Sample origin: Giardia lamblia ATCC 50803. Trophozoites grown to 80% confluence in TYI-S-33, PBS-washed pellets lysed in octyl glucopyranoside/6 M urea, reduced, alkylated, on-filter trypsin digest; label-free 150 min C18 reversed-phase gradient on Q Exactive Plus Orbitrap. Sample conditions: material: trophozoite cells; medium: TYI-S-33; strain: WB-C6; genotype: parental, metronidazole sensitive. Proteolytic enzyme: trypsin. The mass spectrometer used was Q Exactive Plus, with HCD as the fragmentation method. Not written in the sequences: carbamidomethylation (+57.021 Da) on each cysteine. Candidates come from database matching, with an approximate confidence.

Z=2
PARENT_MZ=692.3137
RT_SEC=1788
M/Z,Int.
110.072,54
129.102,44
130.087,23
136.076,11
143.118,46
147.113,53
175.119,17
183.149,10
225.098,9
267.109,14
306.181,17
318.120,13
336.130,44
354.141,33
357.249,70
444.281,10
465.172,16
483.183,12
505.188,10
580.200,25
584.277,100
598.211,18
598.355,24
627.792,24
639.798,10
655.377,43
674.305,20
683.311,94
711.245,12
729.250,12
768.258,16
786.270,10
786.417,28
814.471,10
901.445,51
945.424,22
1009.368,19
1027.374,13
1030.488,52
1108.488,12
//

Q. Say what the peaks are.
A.
Imm-H 110.072
y1-H2O 129.102
y1-NH3 130.087
y1 147.113
internal SH 225.098
internal HE 267.109
b3-H2O 336.130
b3 354.141
y3 357.249
y4 444.281
b4-H2O 465.172
b4 483.183
b10-H2O^2 505.188
b5-H2O 580.200
y11^2 584.277
b5 598.211
y6 598.355
y12^2 627.792
y7 655.377
parent-H2O^2 683.311
b6-H2O 711.245
b6 729.250
b7-H2O 768.258
b7 786.270
y8 786.417
y9 901.445
b10-H2O 1009.368
b10 1027.374
y10 1030.488

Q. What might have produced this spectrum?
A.
1. ESHEDMGPGSPLK	0.99

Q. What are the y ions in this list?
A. y1, y3, y4, y6, y7, y8, y9, y10, y11 and y12.

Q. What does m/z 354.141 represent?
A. The peak at m/z 354.141 is b3: the first 3 residues (ESH), charge 1+.